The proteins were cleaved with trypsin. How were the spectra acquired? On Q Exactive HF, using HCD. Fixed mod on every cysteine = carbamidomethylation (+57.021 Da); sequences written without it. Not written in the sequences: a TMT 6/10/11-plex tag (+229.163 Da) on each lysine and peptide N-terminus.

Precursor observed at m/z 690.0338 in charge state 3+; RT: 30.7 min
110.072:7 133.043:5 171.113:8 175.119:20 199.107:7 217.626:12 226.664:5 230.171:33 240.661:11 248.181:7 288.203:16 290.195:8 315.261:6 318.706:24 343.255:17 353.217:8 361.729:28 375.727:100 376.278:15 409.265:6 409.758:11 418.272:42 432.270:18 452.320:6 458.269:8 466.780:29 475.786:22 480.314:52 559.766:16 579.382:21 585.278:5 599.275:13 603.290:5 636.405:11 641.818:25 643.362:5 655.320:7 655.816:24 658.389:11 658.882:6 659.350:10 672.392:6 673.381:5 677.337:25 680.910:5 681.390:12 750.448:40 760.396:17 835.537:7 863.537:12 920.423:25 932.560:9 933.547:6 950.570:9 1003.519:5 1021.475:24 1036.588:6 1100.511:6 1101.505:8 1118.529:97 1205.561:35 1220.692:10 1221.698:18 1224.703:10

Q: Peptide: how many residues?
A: Its length is 16 residues.

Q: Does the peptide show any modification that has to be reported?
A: No modifications to list.

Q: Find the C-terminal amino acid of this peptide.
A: Arginine (R).

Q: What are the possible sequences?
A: LHVGNISPTCTNQELR (99%)

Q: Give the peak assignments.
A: immonium H at 110.072, immonium C(cam) at 133.043, int(PT-28) at 171.113, y1 at 175.119, int(PT) at 199.107, tag ion at 230.171, b2^2+ at 240.661, y2 at 288.203, b3^2+ at 290.195, a1 at 315.261, b4^2+ at 318.706, b1 at 343.255, b5^2+ at 375.727, b6^2+ at 432.270, a2 at 452.320, b7-18^2+ at 466.780, b7^2+ at 475.786, b2 at 480.314, y9^2+ at 559.766, b3 at 579.382, y10^2+ at 603.290, b4 at 636.405, y5 at 659.350, b5 at 750.448, y6 at 760.396, a6 at 835.537, b6 at 863.537, y7 at 920.423, b7-18 at 932.560, b7 at 950.570, y8 at 1021.475, y9-18 at 1100.511, y9-17 at 1101.505, y9 at 1118.529, y10 at 1205.561